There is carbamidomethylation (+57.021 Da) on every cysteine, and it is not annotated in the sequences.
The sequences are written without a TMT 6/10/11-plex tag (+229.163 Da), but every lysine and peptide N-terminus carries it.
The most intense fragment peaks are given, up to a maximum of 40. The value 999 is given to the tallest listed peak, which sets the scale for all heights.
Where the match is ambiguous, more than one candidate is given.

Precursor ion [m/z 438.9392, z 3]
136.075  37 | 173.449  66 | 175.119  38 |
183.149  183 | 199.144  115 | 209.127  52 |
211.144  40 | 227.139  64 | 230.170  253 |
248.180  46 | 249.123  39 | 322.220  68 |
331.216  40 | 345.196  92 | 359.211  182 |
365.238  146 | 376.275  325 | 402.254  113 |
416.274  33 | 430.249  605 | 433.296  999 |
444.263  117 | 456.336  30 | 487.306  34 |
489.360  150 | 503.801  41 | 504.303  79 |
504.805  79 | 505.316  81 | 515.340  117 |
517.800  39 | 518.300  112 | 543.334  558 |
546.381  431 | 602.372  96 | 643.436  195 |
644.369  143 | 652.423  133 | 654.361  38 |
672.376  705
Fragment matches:
376.275 y1 +K
433.296 y2 +G
546.381 y3 +L
643.436 y4 +P
322.220 y4 2+
359.211 b1 +E
430.249 b2 +A
543.334 b3 +L
672.376 b4 +E
416.274 y2-NH3
654.361 b4-H2O
331.216 a1
402.254 a2
515.340 a3
183.149 int. PL-CO
211.144 int. PL
230.170 tag ion
Leading candidate: EALEPLGK
Est. probability: 0.99
Calculated monoisotopic mass: 1313.7960 Da
Error: -0.2 ppm
Explained intensity: 73%
Precursor neutral mass: 1313.796 Da

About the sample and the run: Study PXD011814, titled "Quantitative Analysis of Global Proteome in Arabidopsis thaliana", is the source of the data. The analysed material came from Arabidopsis thaliana. Sample details: material: seedling. Enzymatic digestion was performed using trypsin. Instrument used: Q Exactive. Fragmentation used: HCD.